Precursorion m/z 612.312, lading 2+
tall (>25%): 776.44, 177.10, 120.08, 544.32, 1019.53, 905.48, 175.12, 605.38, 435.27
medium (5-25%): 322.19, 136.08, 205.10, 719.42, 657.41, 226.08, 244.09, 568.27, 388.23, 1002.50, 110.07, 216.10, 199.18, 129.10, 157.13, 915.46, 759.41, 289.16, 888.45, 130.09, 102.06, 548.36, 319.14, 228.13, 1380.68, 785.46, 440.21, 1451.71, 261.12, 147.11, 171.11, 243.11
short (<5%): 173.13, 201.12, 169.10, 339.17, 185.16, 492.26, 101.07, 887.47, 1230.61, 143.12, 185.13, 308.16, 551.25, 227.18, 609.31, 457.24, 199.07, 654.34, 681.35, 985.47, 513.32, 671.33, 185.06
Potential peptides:
- GFNEGNGLLFR (99%)
Modifications: none
Formula: C55H82N16O16
Backbone bonds with an ion: 9 of 10
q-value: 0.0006
Neutral mass: 1222.609 Da
Fragment matches:
| m/z | ion |
|---|---|
| 102.06 | imm(E) |
| 120.08 | imm(F) |
| 143.12 | internal-GL-CO |
| 171.11 | internal-GL |
| 175.12 | y(1) |
| 177.10 | a(2) |
| 199.18 | internal-LL-CO |
| 205.10 | b(2) |
| 216.10 | internal-NE-CO |
| 226.08 | internal-NE-H2O |
| 227.18 | internal-LL |
| 244.09 | internal-NE |
| 319.14 | b(3) |
| 322.19 | y(2) |
| 435.27 | y(3) |
| 548.36 | y(4) |
| 605.38 | y(5) |
| 719.42 | y(6) |
| 759.41 | y(7)-NH3 |
| 776.44 | y(7) |
| 887.47 | y(8)-H2O |
| 905.48 | y(8) |
| 1002.50 | y(9)-NH3 |
| 1019.53 | y(9) |

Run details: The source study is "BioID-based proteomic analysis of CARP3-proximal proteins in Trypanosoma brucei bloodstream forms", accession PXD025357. The sample was sourced from Trypanosoma brucei. Sample details: material: cells; time: bloodstream form. Protease used: trypsin. Recorded on Q Exactive. Fragments with a clear isotope pattern were recalculated as singly charged ions.